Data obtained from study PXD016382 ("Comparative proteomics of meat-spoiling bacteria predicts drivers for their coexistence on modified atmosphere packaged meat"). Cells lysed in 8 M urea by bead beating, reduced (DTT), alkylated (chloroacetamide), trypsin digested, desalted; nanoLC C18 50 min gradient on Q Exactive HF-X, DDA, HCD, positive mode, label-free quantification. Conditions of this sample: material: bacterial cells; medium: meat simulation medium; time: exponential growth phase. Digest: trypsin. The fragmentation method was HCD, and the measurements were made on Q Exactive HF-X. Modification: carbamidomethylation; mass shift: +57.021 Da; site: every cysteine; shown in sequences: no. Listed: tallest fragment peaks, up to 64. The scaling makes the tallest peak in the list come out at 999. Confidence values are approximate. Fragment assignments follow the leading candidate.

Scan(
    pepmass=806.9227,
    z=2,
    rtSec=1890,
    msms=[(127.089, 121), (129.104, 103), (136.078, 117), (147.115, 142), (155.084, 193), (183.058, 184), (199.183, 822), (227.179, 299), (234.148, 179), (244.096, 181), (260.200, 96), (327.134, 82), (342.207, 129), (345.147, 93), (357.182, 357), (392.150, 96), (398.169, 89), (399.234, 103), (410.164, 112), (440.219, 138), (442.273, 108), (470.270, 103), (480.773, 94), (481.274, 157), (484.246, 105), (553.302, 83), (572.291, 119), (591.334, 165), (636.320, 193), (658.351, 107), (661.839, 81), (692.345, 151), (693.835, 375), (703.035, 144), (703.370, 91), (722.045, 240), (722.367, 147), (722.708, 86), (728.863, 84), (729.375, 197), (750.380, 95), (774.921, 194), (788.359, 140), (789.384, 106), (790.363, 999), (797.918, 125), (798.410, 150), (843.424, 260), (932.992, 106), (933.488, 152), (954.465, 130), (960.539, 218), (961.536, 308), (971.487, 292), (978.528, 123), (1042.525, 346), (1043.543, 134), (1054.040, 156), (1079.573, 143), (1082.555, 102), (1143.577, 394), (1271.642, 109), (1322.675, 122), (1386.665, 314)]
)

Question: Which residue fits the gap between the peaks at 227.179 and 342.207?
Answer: Taking the difference yields 115.028, in agreement with aspartate (D), residue mass 115.027.

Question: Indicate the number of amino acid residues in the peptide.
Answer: Residues: 15.

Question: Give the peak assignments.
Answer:
y1	147.115
y2	260.200
y6	729.375
y7	843.424
y8	971.487
y9	1042.525
y10	1143.577
y10²⁺	572.291
y12	1271.642
y12²⁺	636.320
y13	1386.665
y13²⁺	693.835
y14²⁺	750.380
b2	227.179
b3	342.207
b5	470.270
y1-H2O	129.104
y8-NH3	954.465
y9-CH4SO	978.528
y10-CH4SO	1079.573
y13-CH4SO²⁺	661.839
b6-H2O	553.302
a2	199.183
a5	442.273
precursor-CH4SO²⁺	774.921
precursor-H2O²⁺	797.918
precursor-NH3²⁺	798.410
int DGA	244.096
int DGAT	345.147
int IDGA	357.182

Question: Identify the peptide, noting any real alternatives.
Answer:
* IIDGATAQNAM(ox)NHIK, probability 99%

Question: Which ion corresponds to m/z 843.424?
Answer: mz=843.424; ion=y7; description=the last 7 residues (NAMNHIK), charge 1+

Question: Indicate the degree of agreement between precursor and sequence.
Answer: From the calculated m/z, 806.9092, an error of +16.7 ppm follows.

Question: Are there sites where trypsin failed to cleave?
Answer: Count: 0.